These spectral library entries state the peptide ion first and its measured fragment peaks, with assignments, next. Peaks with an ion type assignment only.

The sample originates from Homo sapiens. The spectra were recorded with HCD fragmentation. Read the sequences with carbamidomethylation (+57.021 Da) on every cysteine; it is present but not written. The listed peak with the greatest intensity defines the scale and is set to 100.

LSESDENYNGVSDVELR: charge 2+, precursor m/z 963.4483
988.511 / 100 "y9"; 718.376 / 91 "y6"; 874.467 / 75 "y8"
1151.577 / 56 "y10"; 1265.620 / 45 "y11"; 288.204 / 41 "y2"
516.317 / 34 "y4"; 175.120 / 34 "y1"; 417.247 / 31 "y3"
312.157 / 21 "b3-H2O"; 201.125 / 20 "b2"; 183.114 / 19 "b2-H2O"
817.447 / 18 "y7"; 1394.663 / 17 "y12"; 217.083 / 17 "internal SE"
631.344 / 16 "y5"; 1596.724 / 15 "y14"; 1509.688 / 14 "y13"
102.056 / 14 "immonium E"; 971.486 / 13 "y9-NH3"; 173.129 / 13 "a2"
332.110 / 11 "internal ESD"; 304.115 / 11 "internal SES"; 136.076 / 10 "immonium Y"
199.072 / 10 "internal SE-H2O"; 244.094 / 9 "internal EN"; 314.100 / 9 "internal ESD-H2O"
419.140 / 8 "internal SESD"; 643.261 / 8 "b6-H2O"; 286.105 / 8 "internal SES-H2O"
1377.634 / 8 "y12-NH3"; 514.215 / 7 "b5-H2O"
Probability correct: 99%

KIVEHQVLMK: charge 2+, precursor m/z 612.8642
983.539 / 100 "y8"; 129.103 / 97 "y1-H2O"; 604.351 / 69 "prec-NH3++"
548.814 / 44 "y9++"; 278.154 / 42 "y2"; 884.470 / 38 "y7"
947.566 / 33 "b8"; 755.425 / 31 "y6"; 147.113 / 31 "y1"
603.858 / 31 "prec-H2O++"; 492.272 / 29 "y8++"; 1078.610 / 28 "b9"
1096.622 / 26 "y9"; 539.807 / 25 "b9++"; 242.187 / 18 "b2"
391.238 / 18 "y3"; 474.288 / 17 "b8++"; 834.492 / 17 "b7"
618.370 / 15 "y5"; 470.298 / 12 "b4"; 130.087 / 11 "y1-NH3"
341.255 / 10 "b3"; 490.308 / 10 "y4"; 417.746 / 8 "b7++"
260.144 / 6 "y2-H2O"; 735.423 / 6 "b6"; 494.237 / 4 "internal VEHQ"
930.544 / 3 "b8-NH3"; 452.287 / 3 "b4-H2O"; 483.268 / 3 "y8-H2O++"
224.177 / 3 "b2-H2O"
Probability correct: 99%